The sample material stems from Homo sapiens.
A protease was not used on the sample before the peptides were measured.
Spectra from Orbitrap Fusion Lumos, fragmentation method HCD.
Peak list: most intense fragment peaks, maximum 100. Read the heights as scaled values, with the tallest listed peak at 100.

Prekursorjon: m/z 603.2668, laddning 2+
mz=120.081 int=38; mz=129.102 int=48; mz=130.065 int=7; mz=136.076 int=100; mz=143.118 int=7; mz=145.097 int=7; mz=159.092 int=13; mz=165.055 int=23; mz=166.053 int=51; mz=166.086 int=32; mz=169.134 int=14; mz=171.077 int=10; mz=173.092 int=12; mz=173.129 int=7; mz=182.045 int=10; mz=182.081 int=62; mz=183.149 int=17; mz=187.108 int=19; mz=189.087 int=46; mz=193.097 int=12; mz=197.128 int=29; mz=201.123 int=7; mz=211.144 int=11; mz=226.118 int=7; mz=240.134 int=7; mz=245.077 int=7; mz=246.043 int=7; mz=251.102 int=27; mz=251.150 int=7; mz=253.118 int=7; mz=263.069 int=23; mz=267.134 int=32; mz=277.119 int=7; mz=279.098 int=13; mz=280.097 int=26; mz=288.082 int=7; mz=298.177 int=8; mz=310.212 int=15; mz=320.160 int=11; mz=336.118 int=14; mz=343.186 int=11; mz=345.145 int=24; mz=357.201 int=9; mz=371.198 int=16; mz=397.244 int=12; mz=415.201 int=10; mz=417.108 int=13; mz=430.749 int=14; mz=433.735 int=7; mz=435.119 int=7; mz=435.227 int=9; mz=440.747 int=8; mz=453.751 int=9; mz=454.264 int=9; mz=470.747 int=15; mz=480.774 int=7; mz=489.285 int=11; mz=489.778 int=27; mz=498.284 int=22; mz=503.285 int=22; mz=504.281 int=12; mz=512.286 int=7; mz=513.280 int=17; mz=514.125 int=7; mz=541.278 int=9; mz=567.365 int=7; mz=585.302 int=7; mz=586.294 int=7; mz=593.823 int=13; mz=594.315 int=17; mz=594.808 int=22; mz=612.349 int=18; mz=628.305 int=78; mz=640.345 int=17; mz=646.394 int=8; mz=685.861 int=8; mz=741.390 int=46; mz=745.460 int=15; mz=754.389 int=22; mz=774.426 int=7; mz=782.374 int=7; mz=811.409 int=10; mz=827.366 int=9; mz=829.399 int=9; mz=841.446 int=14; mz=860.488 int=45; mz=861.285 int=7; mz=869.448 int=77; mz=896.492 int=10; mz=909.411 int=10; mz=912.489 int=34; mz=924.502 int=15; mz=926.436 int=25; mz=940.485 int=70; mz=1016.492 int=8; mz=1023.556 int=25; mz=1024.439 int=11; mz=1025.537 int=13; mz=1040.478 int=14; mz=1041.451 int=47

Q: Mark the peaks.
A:
* 166.053 = y_1 +M(+15.99)
* 280.097 = y_2 +N
* 197.128 = b_2 +VP
* 310.212 = b_3 +I
* 397.244 = b_4 +S
* 454.264 = b_5 +G
* 640.345 = b_6 +W
* 754.389 = b_7 +N
* 811.409 = b_8 +G
* 926.436 = b_9 +D
* 1040.478 = b_10 +N
* 263.069 = y_2-NH3
* 435.119 = y_4-NH3
* 909.411 = b_9-NH3
* 169.134 = a_2
* 612.349 = a_6
* 159.092 = Imm-W

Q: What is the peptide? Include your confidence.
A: VPISGWNGDNM(+15.99) - 99%

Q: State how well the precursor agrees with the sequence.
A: The theoretical value, m/z 603.2664, yields a relative error of +0.6 ppm.